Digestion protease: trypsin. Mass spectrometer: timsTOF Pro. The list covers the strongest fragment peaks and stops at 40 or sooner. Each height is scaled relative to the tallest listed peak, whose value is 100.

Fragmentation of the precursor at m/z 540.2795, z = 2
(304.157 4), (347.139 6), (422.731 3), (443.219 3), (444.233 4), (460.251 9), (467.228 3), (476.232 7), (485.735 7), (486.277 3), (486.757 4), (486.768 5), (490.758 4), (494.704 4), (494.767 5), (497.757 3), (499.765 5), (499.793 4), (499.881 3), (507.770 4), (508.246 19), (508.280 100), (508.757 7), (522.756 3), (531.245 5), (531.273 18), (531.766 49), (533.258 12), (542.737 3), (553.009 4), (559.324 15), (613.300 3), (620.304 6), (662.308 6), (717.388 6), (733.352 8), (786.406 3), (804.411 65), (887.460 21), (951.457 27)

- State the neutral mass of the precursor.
  Applying (m/z − 1.00728) × 2 yields 1078.544 Da.

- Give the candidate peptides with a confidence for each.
  KM(+15.99)SGTVGVER - very high, 99%

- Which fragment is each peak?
  508.280: precursor-CH4SO 2+ | 804.411: y8 | 531.766: precursor-NH3 2+ | 951.457: y9 | 887.460: y9-CH4SO | 531.273: precursor-H2O 2+ | 559.324: y5 | 460.251: y4 | 476.232: y9 2+ | 717.388: y7 | 620.304: b6 | 444.233: y9-CH4SO 2+ | 304.157: y2 | 443.219: y4-NH3 | 467.228: y9-H2O 2+ | 786.406: y8-H2O

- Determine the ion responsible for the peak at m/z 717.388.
  The peak at m/z 717.388 is y7: the last 7 residues (GTVGVER), charge 1+.